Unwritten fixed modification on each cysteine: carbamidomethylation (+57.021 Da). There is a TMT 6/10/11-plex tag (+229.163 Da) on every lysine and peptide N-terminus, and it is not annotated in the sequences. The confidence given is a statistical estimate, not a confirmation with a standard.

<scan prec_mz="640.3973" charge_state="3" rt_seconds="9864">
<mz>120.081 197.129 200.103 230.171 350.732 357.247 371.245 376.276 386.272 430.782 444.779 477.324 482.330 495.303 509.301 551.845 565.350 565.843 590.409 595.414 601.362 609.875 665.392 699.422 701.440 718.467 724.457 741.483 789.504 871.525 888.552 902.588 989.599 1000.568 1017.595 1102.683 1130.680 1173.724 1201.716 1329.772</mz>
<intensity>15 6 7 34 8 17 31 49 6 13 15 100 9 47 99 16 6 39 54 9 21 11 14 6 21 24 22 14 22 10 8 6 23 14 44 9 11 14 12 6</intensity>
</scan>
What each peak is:
376.276  y1 +K
477.324  y2 +T
590.409  y3 +L
718.467  y4 +Q
789.504  y5 +A
902.588  y6 +L
386.272  b1 +R
741.483  b4 +LLE
371.245  b4^2+
888.552  b5 +F
444.779  b5^2+
1017.595  b6 +E
509.301  b6^2+
1130.680  b7 +L
565.843  b7^2+
1201.716  b8 +A
601.362  b8^2+
1329.772  b9 +Q
665.392  b9^2+
701.440  y4-NH3
350.732  y4-H2O^2+
482.330  b2-NH3
595.414  b3-NH3
724.457  b4-NH3
871.525  b5-NH3
1000.568  b6-NH3
989.599  a6
1102.683  a7
1173.724  a8
200.103  int(AQ)
120.081  Imm-F
230.171  tag ion
Putative IDs:
1) RLLEFELAQLTK (99%)
PTMs: only the fixed ones
Chemical formula: C83[13C]8H153N19[15N]2O23
Calculated monoisotopic mass: 1918.1657 Da
Bond coverage: 9 of 11
Source protein: Rho-associated protein kinase 1 (ROCK1, Q13464)
Location: 819-830

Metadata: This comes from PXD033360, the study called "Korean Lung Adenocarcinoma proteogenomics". This sample is of Homo sapiens origin. Enzymatic digestion was performed using trypsin. Spectra from Q Exactive, fragmentation method HCD.